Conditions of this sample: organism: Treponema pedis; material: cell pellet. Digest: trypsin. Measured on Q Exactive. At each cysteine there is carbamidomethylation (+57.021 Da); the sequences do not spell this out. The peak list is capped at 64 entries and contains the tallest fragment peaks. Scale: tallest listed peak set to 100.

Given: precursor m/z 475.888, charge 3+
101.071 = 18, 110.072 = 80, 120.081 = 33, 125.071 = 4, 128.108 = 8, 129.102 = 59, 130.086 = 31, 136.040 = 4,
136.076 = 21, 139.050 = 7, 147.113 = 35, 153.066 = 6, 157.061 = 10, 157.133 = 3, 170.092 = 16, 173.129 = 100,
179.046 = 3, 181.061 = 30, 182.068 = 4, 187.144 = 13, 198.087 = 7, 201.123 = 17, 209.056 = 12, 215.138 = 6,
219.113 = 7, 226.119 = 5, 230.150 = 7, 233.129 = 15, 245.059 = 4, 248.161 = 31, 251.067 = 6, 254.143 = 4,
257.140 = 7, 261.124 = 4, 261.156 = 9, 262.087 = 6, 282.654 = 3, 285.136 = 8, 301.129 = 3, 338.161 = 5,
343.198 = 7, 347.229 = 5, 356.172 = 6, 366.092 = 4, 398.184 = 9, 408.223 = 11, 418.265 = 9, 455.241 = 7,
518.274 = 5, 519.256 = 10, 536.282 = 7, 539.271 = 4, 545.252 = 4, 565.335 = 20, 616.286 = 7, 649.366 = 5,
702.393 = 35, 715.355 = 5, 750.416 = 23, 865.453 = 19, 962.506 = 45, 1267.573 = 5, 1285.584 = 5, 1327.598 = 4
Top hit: NM(ox)SDPYHFAVTK (99%)
Theoretical neutral mass: 1424.6395 Da | Bonds covered: 10 of 11 | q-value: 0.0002 | Precursor neutral mass: 1424.642 Da
Ions assigned:
110.072,imm(H)
120.081,imm(F)
129.102,y1-H2O
130.086,y1-NH3
136.076,imm(Y)
147.113,y1
198.087,b2-CH4SO
201.123,y4-NH3++
219.113,internal-FA
230.150,y2-H2O
233.129,internal-PY-CO
245.059,b2-NH3
248.161,y2
257.140,internal-HF-CO
261.124,internal-PY
262.087,b2
285.136,internal-HF
301.129,internal-YH
347.229,y3
356.172,internal-HFA
398.184,internal-PYH
418.265,y4
455.241,internal-HFAV
539.271,y9++
545.252,internal-PYHF
565.335,y5
616.286,internal-PYHFA
702.393,y6
715.355,internal-PYHFAV
865.453,y7
962.506,y8
Probable second peptide in the scan: TVTIQFNK (2+), giving y2 261.156, y3 408.223, y4 536.282, y5 649.366, y6 750.416